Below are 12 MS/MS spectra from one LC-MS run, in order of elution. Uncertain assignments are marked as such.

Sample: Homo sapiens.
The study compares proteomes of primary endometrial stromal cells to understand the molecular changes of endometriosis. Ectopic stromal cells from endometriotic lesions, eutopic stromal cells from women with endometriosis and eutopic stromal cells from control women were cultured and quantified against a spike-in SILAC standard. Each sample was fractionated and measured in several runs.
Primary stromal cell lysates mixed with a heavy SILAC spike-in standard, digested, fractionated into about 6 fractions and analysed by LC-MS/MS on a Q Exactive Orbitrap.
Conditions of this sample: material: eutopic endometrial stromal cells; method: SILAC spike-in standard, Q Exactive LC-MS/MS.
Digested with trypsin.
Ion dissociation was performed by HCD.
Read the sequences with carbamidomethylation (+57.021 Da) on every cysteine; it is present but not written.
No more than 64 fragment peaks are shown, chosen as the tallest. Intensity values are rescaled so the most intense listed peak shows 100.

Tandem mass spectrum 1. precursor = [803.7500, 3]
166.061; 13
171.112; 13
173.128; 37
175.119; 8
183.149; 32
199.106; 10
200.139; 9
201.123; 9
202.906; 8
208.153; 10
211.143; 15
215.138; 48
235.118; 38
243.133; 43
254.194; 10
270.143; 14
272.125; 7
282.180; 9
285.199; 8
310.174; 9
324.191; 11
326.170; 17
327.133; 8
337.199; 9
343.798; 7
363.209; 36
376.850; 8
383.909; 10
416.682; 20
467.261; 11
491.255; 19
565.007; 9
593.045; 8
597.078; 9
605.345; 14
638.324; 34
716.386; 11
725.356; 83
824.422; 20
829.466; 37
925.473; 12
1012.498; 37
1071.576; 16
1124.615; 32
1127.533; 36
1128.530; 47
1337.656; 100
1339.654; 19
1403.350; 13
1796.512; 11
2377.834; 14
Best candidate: LEPHKPQQIPIDSTVSFGASTR isolated at M+1
Est. probability: 60%
Alternative assignments: LEPHKPQ(+0.98)QIPIDSTVSFGASTR (15%); LEPHKPQQ(+0.98)IPIDSTVSFGASTR (15%)
Annotation for the leading candidate:
- y1, 175.12
- y5, 491.26
- y6, 638.32
- y7, 725.36
- y8, 824.42
- y9, 925.47
- y10, 1012.50
- y11, 1127.53
- y13, 1337.66
- b2, 243.13
- b5, 605.35
- b9, 1071.58
- a2, 215.14
- internal-TV-28, 173.13
- internal-IP-28, 183.15
- internal-TV, 201.12
- internal-IP, 211.14
- internal-PH, 235.12
- internal-PID, 326.17
- internal-PQQI, 467.26
- internal-PHKPQQ, 716.39
- y11 iso1, 1128.53

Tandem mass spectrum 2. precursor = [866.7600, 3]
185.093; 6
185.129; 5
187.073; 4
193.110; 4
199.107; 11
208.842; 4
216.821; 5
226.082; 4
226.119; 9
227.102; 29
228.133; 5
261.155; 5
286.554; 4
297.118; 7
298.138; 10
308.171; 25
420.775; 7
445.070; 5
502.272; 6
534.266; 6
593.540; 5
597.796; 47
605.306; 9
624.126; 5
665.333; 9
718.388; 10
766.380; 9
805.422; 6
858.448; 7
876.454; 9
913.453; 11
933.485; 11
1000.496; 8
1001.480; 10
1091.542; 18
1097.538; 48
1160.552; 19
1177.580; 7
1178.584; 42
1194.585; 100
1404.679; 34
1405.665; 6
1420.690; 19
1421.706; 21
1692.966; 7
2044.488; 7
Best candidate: LGHPEALSAGTGSPQ(+0.98)PPSFTYAQQR
Est. probability: 98%
Annotation:
- y4, 502.27
- y5, 665.33
- y6, 766.38
- y7, 913.45
- y8, 1000.50
- y9, 1097.54
- y10, 1194.59
- y10^2, 597.80
- y12, 1420.69
- b3, 308.17
- b5, 534.27
- b6, 605.31
- b7, 718.39
- b8, 805.42
- b9, 876.45
- b10, 933.49
- b12, 1091.54
- b13, 1178.58
- b15, 1404.68
- y10-17, 1177.58
- b9-18, 858.45
- b13-18, 1160.55
- internal-SP, 185.09
- internal-AL, 185.13
- internal-PE-28, 199.11
- internal-PE, 227.10
- internal-PEA, 298.14
- y12 iso1, 1421.71

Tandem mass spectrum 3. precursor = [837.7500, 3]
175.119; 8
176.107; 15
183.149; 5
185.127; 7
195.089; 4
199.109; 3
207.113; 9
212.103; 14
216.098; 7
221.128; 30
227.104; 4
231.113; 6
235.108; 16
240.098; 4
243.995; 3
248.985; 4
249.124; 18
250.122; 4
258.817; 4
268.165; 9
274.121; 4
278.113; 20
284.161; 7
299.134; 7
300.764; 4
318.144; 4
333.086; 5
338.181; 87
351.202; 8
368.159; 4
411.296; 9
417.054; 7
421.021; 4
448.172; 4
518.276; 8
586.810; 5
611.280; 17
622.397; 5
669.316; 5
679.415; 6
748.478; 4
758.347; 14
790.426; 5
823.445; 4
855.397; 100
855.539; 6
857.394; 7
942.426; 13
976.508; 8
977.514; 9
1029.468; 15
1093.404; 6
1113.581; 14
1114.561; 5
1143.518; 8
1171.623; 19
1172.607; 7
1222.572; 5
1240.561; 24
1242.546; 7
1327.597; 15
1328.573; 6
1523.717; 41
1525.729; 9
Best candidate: FTSQQGPIKPVSPNSSPFGTDYR isolated at M+1
Est. probability: 90%
Annotation:
- y1, 175.12
- y2, 338.18
- y3^2, 227.10
- y5, 611.28
- y6, 758.35
- y7, 855.40
- y8, 942.43
- y9, 1029.47
- y10, 1143.52
- y11, 1240.56
- y12, 1327.60
- y14, 1523.72
- b2, 249.12
- y11-18, 1222.57
- b2-18, 231.11
- b3-18, 318.14
- a2, 221.13
- internal-PN, 212.10
- internal-SQ, 216.10
- internal-GPI, 268.17
- internal-PVS, 284.16
- internal-SPN, 299.13
- internal-PIKPVS, 622.40

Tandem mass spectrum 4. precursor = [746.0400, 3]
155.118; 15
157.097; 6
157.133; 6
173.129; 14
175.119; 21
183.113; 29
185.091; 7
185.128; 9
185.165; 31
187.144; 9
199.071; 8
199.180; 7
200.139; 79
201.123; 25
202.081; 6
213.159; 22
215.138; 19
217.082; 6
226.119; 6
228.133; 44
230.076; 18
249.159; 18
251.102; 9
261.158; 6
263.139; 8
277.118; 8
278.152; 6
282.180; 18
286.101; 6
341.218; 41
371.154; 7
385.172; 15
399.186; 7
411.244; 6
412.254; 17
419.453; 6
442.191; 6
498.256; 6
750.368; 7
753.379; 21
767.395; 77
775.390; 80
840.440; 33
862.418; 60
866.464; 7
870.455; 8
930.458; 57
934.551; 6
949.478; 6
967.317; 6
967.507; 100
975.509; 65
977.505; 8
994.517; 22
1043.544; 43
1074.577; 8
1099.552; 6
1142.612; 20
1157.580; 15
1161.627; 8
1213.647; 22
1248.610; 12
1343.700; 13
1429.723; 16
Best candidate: NLLYSSQ(+0.98)SEAVLYPVCHVR
Est. probability: 75%
Alternative assignments: NLLYSSQSEAVLYPVCHVR isolated at M+1 (20%)
Either deamidation, or the instrument picked a heavier isotope.
Annotation for the leading candidate:
- y1, 175.12
- y3, 411.24
- y6, 767.40
- y7, 930.46
- y8, 1043.54
- y9, 1142.61
- y10, 1213.65
- y12, 1429.72
- b2, 228.13
- b3, 341.22
- y6-17, 750.37
- a2, 200.14

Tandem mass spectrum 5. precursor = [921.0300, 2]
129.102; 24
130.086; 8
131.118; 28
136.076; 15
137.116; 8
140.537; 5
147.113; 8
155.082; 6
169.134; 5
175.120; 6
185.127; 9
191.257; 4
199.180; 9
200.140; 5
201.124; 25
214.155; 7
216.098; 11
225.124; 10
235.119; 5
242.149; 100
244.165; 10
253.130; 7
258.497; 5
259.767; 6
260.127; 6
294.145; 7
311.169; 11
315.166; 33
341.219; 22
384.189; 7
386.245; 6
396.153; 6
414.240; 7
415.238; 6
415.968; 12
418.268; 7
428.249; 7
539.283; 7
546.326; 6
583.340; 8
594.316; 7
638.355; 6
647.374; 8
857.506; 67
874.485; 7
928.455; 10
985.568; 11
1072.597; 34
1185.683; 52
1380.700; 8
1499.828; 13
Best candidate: LQVTNVLSQPLTQATVK isolated at M+1
Est. probability: 90%
Annotation:
- y1, 147.11
- y4, 418.27
- y5, 546.33
- y6, 647.37
- y8, 857.51
- y9, 985.57
- y10, 1072.60
- y11, 1185.68
- y14, 1499.83
- b2, 242.15
- b3, 341.22
- y1-18, 129.10
- y1-17, 130.09
- b2-17, 225.12
- b5-17, 539.28
- b6-17, 638.36
- a2, 214.16
- internal-VT, 201.12
- internal-TN, 216.10
- internal-VTN, 315.17
- internal-TNVL, 428.25

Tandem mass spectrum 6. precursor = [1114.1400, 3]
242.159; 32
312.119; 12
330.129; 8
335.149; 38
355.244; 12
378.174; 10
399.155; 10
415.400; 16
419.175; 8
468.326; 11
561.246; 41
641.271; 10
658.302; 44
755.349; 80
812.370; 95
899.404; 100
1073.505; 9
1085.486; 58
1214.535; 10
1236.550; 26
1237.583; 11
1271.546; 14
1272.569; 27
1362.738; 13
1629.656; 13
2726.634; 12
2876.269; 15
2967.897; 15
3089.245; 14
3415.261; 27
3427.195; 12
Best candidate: GFTMIGEHSIYCTVNNDEGEWSGPPPECR isolated at M+1
Est. probability: 45%
Alternative assignments: GFTMIGEHSIYCTVN(+0.98)NDEGEWSGPPPECR (40%)
Either deamidation, or the instrument picked a heavier isotope.
Annotation for the leading candidate:
- y2, 335.15
- y4, 561.25
- y5, 658.30
- y6, 755.35
- y6^2, 378.17
- y7, 812.37
- y8, 899.40
- y9, 1085.49
- y10, 1214.54
- y11, 1271.55
- y14, 1629.66
- b10, 1073.51
- b26, 2876.27
- y5-17, 641.27
- b4-18, 419.18

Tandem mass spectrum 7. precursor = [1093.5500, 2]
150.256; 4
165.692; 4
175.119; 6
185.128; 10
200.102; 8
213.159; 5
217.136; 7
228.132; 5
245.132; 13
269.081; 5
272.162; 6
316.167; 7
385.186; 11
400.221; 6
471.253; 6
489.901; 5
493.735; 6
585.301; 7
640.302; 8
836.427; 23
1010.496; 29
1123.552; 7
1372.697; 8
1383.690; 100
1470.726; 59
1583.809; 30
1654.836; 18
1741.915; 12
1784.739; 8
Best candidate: MLAQSALSPYLSSPVSSYQR isolated at M+1
Est. probability: 90%
Annotation:
- y1, 175.12
- y5, 640.30
- y7, 836.43
- y9, 1010.50
- y12, 1383.69
- y13, 1470.73
- y14, 1583.81
- y15, 1654.84
- b2, 245.13
- b3, 316.17
- a2, 217.14
- internal-LA, 185.13
- internal-AQ, 200.10
- internal-SAL, 272.16
- internal-LAQS, 400.22

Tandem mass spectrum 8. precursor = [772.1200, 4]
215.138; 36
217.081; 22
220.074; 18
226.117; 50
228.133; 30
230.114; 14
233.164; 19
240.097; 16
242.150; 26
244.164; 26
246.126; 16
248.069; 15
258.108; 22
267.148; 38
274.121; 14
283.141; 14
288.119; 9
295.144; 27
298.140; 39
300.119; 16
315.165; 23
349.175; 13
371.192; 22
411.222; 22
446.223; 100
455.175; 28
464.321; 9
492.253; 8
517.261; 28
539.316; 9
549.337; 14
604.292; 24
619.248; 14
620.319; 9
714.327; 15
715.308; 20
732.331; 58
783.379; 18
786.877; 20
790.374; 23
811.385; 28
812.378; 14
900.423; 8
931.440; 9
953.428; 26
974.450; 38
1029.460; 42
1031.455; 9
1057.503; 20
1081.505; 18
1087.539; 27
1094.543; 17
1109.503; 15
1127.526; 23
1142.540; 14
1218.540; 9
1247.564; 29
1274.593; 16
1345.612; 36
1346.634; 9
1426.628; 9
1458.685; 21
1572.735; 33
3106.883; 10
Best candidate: CSENKLPAELQELPGLSHQYWSAPSDK isolated at M+1
Est. probability: 45%
Alternative assignments: CSENKLPAELQ(+0.98)ELPGLSHQYWSAPSDK (45%)
Either deamidation, or the instrument picked a heavier isotope.
Annotation for the leading candidate:
- y3, 349.18
- y4, 446.22
- y5, 517.26
- y6, 604.29
- y7, 790.37
- y8, 953.43
- y9, 1081.51
- y10, 1218.54
- y14, 1572.74
- y14^2, 786.88
- b2, 248.07
- b5, 619.25
- b6, 732.33
- b8, 900.42
- b9, 1029.46
- b10, 1142.54
- y13-17, 1458.69
- b6-18, 714.33
- b6-17, 715.31
- b7-18, 811.39
- b19-18^2, 1057.50
- a2, 220.07
- internal-PAE, 298.14
- internal-PSD, 300.12
- internal-ELQ, 371.19
- internal-LPAE, 411.22
- internal-PGLSH, 492.25

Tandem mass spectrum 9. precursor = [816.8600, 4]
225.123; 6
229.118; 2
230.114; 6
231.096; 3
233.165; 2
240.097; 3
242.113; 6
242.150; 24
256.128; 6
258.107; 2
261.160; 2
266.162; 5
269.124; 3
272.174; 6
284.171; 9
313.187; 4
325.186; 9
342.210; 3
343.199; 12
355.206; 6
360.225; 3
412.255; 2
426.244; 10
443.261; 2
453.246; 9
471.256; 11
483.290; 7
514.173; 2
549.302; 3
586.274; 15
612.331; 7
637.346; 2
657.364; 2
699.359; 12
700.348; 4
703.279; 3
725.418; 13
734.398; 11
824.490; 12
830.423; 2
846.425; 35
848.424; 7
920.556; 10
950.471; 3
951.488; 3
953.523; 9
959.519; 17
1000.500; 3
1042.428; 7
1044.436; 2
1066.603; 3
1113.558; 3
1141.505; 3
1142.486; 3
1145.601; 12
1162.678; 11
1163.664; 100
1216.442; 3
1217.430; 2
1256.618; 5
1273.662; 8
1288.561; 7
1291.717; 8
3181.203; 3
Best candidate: LQSECHPDTCTQ(+0.98)MTATEQWIFLCAAHK
Est. probability: 50%
Alternative assignments: LQSECHPDTCTQMTATEQWIFLCAAHK isolated at M+1 (30%); LQSECHPDTCTQMTATEQ(+0.98)WIFLCAAHK (5%)
Annotation for the leading candidate:
- y2, 284.17
- y3, 355.21
- y4, 426.24
- y5, 586.27
- y6, 699.36
- y7, 846.43
- y8, 959.52
- y9, 1145.60
- y10, 1273.66
- b2, 242.15
- y2-18, 266.16
- y10-17, 1256.62
- b2-17, 225.12
- internal-SECH, 514.17

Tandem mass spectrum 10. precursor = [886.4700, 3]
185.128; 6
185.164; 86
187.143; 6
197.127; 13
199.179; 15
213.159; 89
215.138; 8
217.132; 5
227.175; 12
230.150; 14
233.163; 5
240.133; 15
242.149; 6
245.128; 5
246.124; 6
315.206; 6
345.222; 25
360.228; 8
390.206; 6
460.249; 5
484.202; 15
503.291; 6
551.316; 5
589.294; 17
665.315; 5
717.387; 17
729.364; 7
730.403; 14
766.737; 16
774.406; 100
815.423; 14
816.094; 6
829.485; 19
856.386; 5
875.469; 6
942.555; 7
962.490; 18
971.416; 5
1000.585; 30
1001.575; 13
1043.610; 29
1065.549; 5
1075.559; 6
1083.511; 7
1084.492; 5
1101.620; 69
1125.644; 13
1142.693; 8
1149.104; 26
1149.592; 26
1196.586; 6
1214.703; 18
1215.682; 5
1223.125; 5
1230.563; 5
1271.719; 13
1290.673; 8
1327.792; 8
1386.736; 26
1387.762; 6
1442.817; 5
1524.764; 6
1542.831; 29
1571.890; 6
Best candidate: VIFPAAEDKDQ(+0.98)DLITIIGKEDAVR
Est. probability: 95%
Annotation:
- y3, 345.22
- y4, 460.25
- y5, 589.29
- y6, 717.39
- y7, 774.41
- y9, 1000.59
- y10, 1101.62
- y10^2, 551.32
- y11, 1214.70
- y12, 1327.79
- y13, 1442.82
- y19^2, 1065.55
- y21^2, 1149.59
- y22^2, 1223.13
- b2, 213.16
- b3, 360.23
- b18-17^2, 962.49
- a2, 185.16
- internal-IT-28, 187.14
- internal-IT-18, 197.13
- internal-LI-28, 199.18
- internal-IT, 215.14
- internal-FP-28, 217.13
- internal-LI, 227.18
- internal-PAA, 240.13
- internal-FP, 245.13
- internal-PAAED, 484.20

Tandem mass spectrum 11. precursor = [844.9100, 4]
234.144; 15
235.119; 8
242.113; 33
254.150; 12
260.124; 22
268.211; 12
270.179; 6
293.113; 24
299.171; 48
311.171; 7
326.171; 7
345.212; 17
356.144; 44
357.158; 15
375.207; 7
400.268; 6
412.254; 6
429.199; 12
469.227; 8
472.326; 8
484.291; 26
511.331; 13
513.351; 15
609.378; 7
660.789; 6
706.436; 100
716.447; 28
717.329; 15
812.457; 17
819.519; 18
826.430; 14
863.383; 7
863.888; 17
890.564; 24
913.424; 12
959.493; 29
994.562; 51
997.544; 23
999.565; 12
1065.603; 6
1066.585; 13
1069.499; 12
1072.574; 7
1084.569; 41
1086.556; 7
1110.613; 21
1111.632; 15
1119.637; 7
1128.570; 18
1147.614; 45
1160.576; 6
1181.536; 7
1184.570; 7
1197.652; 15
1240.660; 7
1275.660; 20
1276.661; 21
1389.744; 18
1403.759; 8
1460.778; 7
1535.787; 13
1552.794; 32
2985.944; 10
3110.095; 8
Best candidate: KMGEDM(+15.99)HTIGFGIYEVPEELSGQTNIHLSK
Est. probability: 45%
Alternative assignments: KM(+15.99)GEDMHTIGFGIYEVPEELSGQTNIHLSK (40%)
These differ only in where the modification sits.
Annotation for the leading candidate:
- y2, 234.14
- y4, 484.29
- y7, 812.46
- y9, 997.54
- y10, 1084.57
- y11, 1197.65
- y14, 1552.79
- y15^2, 826.43
- b12^2, 660.79
- b13^2, 717.33
- b15^2, 863.38
- y10-18, 1066.59
- y14-17, 1535.79
- b21-18^2, 1181.54
- internal-EVP, 326.17
- internal-PEE, 356.14
- internal-PEEL, 469.23

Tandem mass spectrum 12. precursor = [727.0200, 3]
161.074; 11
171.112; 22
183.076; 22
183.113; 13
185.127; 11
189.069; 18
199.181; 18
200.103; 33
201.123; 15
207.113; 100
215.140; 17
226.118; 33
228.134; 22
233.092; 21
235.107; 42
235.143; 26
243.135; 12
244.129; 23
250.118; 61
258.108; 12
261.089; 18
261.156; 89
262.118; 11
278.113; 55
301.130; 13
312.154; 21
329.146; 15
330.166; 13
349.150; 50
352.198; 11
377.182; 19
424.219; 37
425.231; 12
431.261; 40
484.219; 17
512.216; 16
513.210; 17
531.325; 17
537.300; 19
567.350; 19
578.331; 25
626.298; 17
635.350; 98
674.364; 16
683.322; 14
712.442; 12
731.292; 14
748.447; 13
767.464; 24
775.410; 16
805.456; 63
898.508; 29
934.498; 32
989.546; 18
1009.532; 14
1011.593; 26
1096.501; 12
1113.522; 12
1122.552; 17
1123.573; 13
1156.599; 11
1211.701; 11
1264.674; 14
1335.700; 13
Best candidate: GIGMGNIGPAGMGMEGIGFGINK isolated at M+1
Est. probability: 80%
Alternative assignments: GIGMGN(+0.98)IGPAGMGMEGIGFGINK (10%)
Either deamidation, or the instrument picked a heavier isotope.
Annotation for the leading candidate:
- y2, 261.16
- y4, 431.26
- y5, 578.33
- y6, 635.35
- y8, 805.46
- y9, 934.50
- y11, 1122.55
- b2, 171.11
- b3, 228.13
- b13, 1113.52
- y2-17, 244.13
- b6-17, 513.21
- b7-17, 626.30
- b8-17, 683.32
- internal-GPA, 226.12
- internal-GFG, 262.12